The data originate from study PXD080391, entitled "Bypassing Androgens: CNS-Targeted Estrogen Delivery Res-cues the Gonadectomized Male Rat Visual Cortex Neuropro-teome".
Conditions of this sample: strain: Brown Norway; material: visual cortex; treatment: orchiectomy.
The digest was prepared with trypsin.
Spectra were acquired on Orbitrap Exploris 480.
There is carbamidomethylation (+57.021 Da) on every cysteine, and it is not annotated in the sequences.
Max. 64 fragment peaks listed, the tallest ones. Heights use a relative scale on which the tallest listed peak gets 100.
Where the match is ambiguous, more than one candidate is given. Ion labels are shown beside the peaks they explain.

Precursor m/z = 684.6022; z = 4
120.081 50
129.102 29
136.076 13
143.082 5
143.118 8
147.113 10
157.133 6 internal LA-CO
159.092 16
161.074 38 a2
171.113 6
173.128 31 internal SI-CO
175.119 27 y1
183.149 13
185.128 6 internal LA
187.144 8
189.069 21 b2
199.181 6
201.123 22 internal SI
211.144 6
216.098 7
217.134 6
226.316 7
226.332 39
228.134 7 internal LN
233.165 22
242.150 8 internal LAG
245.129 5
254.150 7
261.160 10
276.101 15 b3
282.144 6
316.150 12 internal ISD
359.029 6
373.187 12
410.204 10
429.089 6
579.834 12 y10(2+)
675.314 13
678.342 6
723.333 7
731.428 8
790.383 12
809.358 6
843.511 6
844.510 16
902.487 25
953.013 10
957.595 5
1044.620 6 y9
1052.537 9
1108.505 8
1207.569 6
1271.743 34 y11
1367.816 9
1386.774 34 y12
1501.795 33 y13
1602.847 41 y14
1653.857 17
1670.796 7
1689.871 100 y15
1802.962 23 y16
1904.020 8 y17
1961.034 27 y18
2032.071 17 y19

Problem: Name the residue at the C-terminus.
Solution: Arginine, R.

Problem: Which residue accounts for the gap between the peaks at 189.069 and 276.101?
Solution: It works out to 87.032, which fits serine (S) (residue mass 87.032).

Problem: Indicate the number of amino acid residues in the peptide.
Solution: Residues: 26.

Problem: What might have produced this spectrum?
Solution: GMSISDLAGTLSTDDLNALIAHAHRR
How sure: 99%